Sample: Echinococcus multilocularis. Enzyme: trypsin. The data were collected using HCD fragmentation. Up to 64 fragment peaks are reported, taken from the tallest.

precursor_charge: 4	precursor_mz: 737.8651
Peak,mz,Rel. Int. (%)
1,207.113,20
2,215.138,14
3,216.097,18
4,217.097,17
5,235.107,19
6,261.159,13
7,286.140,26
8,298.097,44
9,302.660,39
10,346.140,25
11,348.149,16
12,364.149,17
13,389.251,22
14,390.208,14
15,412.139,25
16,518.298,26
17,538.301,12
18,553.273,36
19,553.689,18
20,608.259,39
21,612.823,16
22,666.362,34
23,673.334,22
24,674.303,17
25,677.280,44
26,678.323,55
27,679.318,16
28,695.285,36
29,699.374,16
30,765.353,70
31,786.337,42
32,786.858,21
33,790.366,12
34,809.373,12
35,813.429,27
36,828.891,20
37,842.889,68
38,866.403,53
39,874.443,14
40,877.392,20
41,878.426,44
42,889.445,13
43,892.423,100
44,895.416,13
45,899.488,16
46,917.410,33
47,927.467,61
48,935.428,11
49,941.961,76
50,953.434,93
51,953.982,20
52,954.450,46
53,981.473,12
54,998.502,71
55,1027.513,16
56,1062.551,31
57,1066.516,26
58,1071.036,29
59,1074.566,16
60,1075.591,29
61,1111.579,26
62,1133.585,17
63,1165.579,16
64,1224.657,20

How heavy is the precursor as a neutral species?
By the relation M = (m/z − 1.00728) × 4, M is 2947.431 Da.

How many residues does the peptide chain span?
Number of residues: 26.

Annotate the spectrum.
389.251 -> y3+ +TIR; 518.298 -> y4+ +E; 678.323 -> y5+ +C[+57.0215]; 765.353 -> y6+ +S; 866.403 -> y7+ +T; 953.434 -> y8+ +S; 1066.516 -> y9+ +L; 1165.579 -> y10+ +V; 953.982 -> y16++; 1027.513 -> y17++ +F; 1071.036 -> y18++ +S; 298.097 -> b2+ +HC[+57.0215]; 412.139 -> b4+ +GG; 608.259 -> b6+ +PV; 695.285 -> b7+ +S; 348.149 -> b7++; 895.416 -> b9+ +LS; 842.889 -> b15++; 892.423 -> b16++ +V; 941.961 -> b17++ +V; 998.502 -> b18++ +L; 935.428 -> y8-H2O+; 677.280 -> b7-H2O+; 790.366 -> b8-H2O+; 877.392 -> b9-H2O+; 207.113 -> internal SF-CO; 215.138 -> internal TI; 217.097 -> internal SF-H2O; 235.107 -> internal SF; 346.140 -> internal SFE-H2O; 364.149 -> internal SFE

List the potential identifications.
#1 HC[+57.0215]GGPVSLSFEEDRLVVLSTSC[+57.0215]ETIR (prob. 0.99)

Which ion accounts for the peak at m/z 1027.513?
At m/z 1027.513: y17++, corresponding to the last 17 residues (FEEDRLVVLSTSCETIR), charge 2+.

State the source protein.
Fragile X mental retardation syndrome (EmuJ_000524600, A0A068Y0H2), residues 212 to 237.

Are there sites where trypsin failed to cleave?
No cut occurred after R14, so the count is 1.